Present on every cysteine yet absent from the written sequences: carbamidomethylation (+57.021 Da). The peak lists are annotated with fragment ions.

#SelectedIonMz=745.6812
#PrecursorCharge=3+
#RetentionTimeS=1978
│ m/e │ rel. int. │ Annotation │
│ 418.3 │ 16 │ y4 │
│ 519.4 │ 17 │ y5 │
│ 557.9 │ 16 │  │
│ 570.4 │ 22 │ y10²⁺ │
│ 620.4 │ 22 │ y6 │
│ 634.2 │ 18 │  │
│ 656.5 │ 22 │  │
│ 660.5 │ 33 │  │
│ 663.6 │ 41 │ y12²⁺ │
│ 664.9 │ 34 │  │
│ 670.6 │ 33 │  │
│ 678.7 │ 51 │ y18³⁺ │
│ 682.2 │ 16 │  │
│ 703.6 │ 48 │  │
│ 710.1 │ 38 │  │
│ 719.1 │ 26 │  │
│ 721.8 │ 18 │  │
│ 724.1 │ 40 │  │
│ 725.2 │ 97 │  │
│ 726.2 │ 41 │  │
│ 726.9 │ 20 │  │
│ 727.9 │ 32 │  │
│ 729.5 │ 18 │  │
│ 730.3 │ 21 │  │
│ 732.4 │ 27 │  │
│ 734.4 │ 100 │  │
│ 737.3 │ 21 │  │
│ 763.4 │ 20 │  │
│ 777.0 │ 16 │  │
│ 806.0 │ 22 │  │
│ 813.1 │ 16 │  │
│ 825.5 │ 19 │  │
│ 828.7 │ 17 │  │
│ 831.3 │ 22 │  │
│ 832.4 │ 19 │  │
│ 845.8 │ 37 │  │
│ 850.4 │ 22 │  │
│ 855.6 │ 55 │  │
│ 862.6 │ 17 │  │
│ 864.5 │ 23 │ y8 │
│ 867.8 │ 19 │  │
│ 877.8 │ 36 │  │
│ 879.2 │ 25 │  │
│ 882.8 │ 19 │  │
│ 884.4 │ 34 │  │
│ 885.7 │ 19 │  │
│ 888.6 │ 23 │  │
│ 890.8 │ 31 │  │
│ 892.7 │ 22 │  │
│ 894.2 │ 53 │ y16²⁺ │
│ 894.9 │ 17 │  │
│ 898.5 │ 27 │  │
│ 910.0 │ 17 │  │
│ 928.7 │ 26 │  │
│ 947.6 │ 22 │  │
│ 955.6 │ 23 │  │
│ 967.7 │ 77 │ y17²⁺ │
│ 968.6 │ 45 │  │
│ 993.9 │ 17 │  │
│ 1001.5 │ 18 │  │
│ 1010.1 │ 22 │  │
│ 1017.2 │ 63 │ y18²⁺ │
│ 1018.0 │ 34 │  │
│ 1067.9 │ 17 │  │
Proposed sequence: TTVFSCTLGEKFDETTADGR
Confidence: confident
Modified residues: only the fixed ones
Error: +2.5 ppm
Protein's organism: Rattus norvegicus
Stretches of unproven order: S5-L8, G9-E10, K11-F12, D13-E14, A17-R20

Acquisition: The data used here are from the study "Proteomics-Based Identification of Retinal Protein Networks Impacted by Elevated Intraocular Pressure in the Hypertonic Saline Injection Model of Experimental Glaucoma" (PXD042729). The biological source of the sample is Rattus norvegicus. Retinal protein extraction, reduction, alkylation and trypsin digestion; nanoLC on a 15 cm EASY-Spray PepMap C18 column with a 2 h gradient; data-dependent CID MS/MS on an LTQ Orbitrap Velos Pro; two technical repeats per sample. Conditions of this sample: strain: Brown Norway; material: retina; health: ocular hypertension; treatment: hypertonic saline episcleral vein injection; time: 3 weeks after ocular hypertension. The enzyme used for digestion was trypsin. The peptides were measured on LTQ Orbitrap Velos. MS2 resolution: low (0.5 m/z tolerance).